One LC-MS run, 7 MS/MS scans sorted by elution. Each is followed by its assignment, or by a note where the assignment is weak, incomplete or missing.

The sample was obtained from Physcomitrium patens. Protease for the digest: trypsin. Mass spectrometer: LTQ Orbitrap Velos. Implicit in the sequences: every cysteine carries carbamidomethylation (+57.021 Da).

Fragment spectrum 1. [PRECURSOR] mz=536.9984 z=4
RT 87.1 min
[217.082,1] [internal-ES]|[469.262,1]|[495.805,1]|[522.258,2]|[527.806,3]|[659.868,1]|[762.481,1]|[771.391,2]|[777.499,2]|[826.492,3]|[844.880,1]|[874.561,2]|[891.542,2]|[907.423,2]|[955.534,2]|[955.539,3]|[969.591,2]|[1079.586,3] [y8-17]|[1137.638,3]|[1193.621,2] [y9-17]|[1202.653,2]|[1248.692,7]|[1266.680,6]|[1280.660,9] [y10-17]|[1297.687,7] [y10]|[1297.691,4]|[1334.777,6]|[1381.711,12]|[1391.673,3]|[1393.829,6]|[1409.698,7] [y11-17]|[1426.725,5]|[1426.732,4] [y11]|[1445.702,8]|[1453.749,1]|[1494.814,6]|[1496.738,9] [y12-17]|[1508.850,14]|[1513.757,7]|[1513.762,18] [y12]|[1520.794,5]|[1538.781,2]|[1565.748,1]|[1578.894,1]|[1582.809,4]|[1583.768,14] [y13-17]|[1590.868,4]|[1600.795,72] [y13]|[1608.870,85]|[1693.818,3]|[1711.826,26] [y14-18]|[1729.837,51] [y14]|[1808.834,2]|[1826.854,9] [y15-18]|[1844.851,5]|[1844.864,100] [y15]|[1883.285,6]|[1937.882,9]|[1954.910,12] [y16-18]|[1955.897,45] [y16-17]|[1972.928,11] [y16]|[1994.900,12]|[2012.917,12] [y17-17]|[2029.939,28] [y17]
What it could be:
1. N[Deamidated]GQDESSESNWQRPRPTR (moderate)
Neutral mass: 2143.964 Da

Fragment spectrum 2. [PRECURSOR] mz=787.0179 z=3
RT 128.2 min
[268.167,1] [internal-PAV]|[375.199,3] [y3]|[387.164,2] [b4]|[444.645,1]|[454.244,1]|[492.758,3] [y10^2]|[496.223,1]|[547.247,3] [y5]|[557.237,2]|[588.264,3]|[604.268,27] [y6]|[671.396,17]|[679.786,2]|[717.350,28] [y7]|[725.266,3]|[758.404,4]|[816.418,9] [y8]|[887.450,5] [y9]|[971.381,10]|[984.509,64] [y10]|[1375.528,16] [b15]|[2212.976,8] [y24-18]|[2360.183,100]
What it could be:
1. QGNSPGNSGGSESSEPAVIGGDARE (strong)
Chemical formula: C92H147N31O42 | Mass error: -0.0 ppm | Bond coverage: 8 of 24 | From protein: Uncharacterized protein (LOC112274375, A0A2K1IRI1) | Species: Physcomitrium patens | Neutral mass: 2358.032 Da

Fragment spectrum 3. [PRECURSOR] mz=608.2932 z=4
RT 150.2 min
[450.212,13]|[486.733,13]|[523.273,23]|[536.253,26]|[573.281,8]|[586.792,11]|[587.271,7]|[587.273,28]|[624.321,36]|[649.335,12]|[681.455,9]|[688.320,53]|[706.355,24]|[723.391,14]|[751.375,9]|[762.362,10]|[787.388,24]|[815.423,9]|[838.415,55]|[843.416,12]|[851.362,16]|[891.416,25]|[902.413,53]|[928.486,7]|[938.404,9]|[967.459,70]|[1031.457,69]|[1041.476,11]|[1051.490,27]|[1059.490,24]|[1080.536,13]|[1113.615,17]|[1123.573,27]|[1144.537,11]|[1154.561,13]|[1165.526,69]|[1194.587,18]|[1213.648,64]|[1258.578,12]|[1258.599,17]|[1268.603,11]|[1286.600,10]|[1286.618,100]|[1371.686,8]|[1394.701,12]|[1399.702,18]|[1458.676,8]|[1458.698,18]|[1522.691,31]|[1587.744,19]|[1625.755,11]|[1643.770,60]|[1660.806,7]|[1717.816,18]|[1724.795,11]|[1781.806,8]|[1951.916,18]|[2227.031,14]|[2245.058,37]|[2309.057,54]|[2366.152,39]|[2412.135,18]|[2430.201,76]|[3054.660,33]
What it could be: none found
Neutral mass: 2429.144 Da

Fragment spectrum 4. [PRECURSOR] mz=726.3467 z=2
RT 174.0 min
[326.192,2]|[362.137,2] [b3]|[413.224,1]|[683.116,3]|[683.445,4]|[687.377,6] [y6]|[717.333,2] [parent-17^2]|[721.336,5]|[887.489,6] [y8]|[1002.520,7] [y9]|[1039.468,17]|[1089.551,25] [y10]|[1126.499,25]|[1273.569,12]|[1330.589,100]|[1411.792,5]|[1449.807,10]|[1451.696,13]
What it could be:
1. M[Oxidation]DVSDSLGVQDIR via the M+1 peak (strong)
Chemical formula: C58H99N17O24S | Bond coverage: 4 of 12 | From protein: CG-1 domain-containing protein (LOC112281896, A0A2K1KMA2) | Species: Physcomitrium patens | Neutral mass: 1450.679 Da (M+1 peak)

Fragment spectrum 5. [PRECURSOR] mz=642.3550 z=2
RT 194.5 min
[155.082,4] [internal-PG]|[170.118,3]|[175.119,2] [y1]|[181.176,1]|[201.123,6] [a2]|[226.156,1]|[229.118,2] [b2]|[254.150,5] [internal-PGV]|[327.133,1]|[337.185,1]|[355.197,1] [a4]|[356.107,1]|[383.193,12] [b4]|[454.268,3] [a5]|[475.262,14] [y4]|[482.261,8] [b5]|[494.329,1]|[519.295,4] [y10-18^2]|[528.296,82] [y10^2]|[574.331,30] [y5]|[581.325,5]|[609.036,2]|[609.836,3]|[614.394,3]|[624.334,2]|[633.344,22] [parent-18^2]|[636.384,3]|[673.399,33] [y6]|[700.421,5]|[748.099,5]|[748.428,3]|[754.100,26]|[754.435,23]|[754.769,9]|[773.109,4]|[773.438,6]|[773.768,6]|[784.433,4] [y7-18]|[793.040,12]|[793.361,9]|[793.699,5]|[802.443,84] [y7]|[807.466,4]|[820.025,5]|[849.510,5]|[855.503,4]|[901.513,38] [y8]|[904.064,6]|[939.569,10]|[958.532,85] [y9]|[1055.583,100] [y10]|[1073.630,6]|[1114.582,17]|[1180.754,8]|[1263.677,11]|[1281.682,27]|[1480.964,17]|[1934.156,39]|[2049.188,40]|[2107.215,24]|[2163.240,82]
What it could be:
1. N[Deamidated]IPGVEVVSVNR (strong)
Chemical formula: C55H94N16O19 | Mass error: +5.7 ppm | Bond coverage: 8 of 11 | Neutral mass: 1282.695 Da

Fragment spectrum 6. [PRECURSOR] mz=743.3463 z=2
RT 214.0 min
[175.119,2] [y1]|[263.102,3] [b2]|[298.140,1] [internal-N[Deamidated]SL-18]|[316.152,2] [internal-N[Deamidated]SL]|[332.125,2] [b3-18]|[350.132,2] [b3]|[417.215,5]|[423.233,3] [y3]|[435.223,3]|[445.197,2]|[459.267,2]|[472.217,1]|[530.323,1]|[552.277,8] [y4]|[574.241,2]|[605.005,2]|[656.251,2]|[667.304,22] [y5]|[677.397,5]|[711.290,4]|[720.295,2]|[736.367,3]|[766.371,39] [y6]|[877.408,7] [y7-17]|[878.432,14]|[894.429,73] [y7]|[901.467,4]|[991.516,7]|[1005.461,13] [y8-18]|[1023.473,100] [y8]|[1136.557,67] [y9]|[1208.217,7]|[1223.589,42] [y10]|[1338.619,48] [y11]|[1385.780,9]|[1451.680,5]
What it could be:
1. FN[Deamidated]SLEQVDEFTR (very strong)
Chemical formula: C65H96N16O24 | Mass error: -0.2 ppm | Bond coverage: 10 of 11 | From protein: Cytochrome b559 subunit alpha (psbE, Q6YXL9) | Species: Physcomitrium patens | Neutral mass: 1484.678 Da

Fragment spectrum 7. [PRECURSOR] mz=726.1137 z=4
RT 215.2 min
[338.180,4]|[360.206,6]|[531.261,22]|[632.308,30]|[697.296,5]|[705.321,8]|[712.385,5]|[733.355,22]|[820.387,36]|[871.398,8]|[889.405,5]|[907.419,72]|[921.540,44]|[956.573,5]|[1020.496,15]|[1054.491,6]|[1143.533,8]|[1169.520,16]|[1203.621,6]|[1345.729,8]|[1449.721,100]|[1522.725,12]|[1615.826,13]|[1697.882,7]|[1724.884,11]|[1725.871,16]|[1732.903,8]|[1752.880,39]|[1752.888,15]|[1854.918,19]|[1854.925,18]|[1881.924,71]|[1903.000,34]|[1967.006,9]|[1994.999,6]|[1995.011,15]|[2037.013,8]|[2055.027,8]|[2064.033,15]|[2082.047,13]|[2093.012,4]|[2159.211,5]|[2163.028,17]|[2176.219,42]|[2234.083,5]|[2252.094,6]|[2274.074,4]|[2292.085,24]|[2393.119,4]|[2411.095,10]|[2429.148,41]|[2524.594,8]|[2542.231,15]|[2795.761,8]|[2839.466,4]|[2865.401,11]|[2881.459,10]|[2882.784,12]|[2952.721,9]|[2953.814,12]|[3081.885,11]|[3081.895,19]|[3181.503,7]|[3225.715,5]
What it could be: unknown
Neutral mass: 2900.426 Da